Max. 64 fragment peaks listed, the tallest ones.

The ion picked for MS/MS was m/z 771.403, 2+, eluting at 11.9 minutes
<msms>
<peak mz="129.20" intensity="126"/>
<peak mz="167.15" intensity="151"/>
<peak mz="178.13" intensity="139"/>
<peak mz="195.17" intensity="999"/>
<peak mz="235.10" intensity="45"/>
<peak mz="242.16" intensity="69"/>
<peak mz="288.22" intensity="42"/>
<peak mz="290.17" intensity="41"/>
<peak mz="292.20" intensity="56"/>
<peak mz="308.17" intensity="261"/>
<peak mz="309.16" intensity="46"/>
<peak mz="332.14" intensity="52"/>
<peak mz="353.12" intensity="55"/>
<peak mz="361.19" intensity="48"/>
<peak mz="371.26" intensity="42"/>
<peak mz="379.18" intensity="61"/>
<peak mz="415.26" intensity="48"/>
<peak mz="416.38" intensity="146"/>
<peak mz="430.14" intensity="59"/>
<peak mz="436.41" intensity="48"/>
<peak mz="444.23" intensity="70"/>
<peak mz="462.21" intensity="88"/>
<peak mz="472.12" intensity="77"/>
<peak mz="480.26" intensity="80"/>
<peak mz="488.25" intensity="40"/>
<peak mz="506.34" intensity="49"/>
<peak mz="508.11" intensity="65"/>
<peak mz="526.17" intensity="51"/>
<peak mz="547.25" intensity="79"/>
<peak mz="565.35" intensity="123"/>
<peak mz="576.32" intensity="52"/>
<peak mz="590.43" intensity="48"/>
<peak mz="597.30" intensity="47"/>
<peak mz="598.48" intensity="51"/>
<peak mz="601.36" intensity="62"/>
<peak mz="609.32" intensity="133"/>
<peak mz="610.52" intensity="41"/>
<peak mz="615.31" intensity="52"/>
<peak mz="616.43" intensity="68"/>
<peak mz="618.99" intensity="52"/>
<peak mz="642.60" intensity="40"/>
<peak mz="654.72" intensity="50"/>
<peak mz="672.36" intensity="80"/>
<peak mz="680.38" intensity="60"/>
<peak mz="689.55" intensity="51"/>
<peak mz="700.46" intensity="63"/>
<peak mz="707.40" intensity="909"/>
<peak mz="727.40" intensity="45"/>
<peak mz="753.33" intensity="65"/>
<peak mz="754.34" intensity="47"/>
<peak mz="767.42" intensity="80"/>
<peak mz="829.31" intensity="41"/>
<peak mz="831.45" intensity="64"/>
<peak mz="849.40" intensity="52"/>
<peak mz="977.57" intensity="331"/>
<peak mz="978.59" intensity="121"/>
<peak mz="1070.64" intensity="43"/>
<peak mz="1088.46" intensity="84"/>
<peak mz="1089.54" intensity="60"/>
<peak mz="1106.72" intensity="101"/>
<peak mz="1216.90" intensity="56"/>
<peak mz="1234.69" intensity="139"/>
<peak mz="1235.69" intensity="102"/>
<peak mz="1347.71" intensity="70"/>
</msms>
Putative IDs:
1. GHIKEPLGTHGHMK - 99%
Modifications: none; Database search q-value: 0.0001; Protein match: Pre-rRNA-processing protein TSR1 homolog (TSR1, Q2NL82); Location: 739-752; Measured neutral mass: 1540.791 Da
Ion assignments: 129.20: y1-H2O+; 167.15: a2+; 178.13: b2-NH3+; 195.17: b2+; 290.17: b3-H2O+; 308.17: b3+; 415.26: y3+; 436.41: b4+; 547.25: b5-H2O+; 565.35: b5+; 609.32: y5+; 610.52: y5+ iso1; 767.42: y7+; 977.57: y9+; 978.59: y9+ iso1; 1070.64: b10+; 1106.72: y10+; 1234.69: y11+; 1235.69: y11+ iso1; 1347.71: y12+

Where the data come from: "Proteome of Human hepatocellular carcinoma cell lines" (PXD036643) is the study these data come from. Biological source: Homo sapiens. The sample: run type: fraction series; strain: HCCLM3; material: cultured cells; health: hepatocellular carcinoma; medium: DMEM with 10% fetal bovine serum; extract: whole-cell lysate tryptic peptides, high-pH reversed-phase fractionated; fraction: 3. The proteins were cleaved with trypsin. Data were collected with HCD fragmentation on Q Exactive HF. Fragment m/z values are accurate only to about 0.5.